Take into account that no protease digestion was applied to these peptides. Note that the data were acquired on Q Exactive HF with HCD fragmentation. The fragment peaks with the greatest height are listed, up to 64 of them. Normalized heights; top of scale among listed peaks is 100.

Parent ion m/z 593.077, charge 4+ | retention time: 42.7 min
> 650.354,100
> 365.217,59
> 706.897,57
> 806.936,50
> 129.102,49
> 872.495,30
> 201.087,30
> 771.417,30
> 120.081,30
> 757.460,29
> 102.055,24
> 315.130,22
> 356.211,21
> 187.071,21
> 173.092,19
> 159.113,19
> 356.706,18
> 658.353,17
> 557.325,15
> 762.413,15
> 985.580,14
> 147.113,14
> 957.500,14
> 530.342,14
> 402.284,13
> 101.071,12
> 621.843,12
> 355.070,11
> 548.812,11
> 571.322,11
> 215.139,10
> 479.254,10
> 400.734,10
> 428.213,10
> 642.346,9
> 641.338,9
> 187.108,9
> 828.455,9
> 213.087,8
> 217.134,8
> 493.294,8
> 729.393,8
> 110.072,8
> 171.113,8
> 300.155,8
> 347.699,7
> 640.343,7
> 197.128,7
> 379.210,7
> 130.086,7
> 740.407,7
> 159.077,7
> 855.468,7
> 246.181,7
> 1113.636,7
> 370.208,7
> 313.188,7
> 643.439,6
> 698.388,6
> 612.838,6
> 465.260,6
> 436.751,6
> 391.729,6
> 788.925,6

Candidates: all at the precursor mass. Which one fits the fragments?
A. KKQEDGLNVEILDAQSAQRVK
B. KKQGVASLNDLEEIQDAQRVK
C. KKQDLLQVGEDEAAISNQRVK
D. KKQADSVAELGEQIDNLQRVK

D, sequence KKQADSVAELGEQIDNLQRVK.

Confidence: very high
Interpreted peaks:
m/z 650.354: y11^2
m/z 706.897: y12^2
m/z 806.936: y14^2
m/z 129.102: b2^2
m/z 872.495: y7
m/z 201.087: int. AE
m/z 771.417: y13^2
m/z 102.055: imm E
m/z 315.130: int. QAD
m/z 187.071: int. AD
m/z 173.092: int. AE-CO
m/z 159.113: int. SV-CO
m/z 658.353: b6
m/z 557.325: y9^2
m/z 762.413: y13-H2O^2
m/z 985.580: y8
m/z 147.113: y1
m/z 957.500: b9
m/z 530.342: y4
m/z 402.284: y3
m/z 101.071: imm Q
m/z 621.843: y10^2
m/z 548.812: y9-NH3^2
m/z 571.322: b5
m/z 479.254: b9^2
m/z 428.213: int. LGEQ
m/z 187.108: int. SV
m/z 828.455: b8
m/z 493.294: y8^2
m/z 171.113: int. VA
m/z 300.155: int. VAE
m/z 640.343: b6-H2O
m/z 379.210: b7^2
m/z 130.086: y1-NH3
m/z 159.077: int. AD-CO
m/z 855.468: y7-NH3
m/z 246.181: y2
m/z 1113.636: y9
m/z 370.208: b7-H2O^2
m/z 698.388: y12-NH3^2
m/z 612.838: y10-H2O^2
m/z 436.751: y7^2